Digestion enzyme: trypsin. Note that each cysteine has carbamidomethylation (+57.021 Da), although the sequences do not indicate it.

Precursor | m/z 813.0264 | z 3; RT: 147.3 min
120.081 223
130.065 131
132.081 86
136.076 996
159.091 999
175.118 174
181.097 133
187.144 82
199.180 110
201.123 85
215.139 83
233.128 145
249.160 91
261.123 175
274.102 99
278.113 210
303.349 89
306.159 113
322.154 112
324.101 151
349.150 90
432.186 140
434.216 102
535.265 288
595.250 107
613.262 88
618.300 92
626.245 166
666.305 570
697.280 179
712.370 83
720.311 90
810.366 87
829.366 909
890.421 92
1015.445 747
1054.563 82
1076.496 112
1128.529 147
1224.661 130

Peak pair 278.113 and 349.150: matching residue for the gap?
It works out to 71.037, which fits alanine (A) (residue mass 71.037).

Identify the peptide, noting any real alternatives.
YNATYPYYSDAIWYMTQMR
Reliability: 99%

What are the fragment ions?
imm. Y: 136.076
imm. W: 159.091
y1: 175.118
internal YP-CO: 233.128
internal YP: 261.123
internal SDA: 274.102
b2: 278.113
y2: 306.159
b3: 349.150
b4-H2O: 432.186
y3: 434.216
y4: 535.265
b5-H2O: 595.250
b5: 613.262
internal PYYSD: 626.245
y5: 666.305
internal PYYSDA: 697.280
y6: 829.366
y7: 1015.445
y8: 1128.529

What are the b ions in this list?
b2, b3 and b5.

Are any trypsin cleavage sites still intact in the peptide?
None.

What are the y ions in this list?
y1, y2, y3, y4, y5, y6, y7 and y8.

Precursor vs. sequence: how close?
The computed m/z is 813.0258; the error is therefore +0.8 ppm.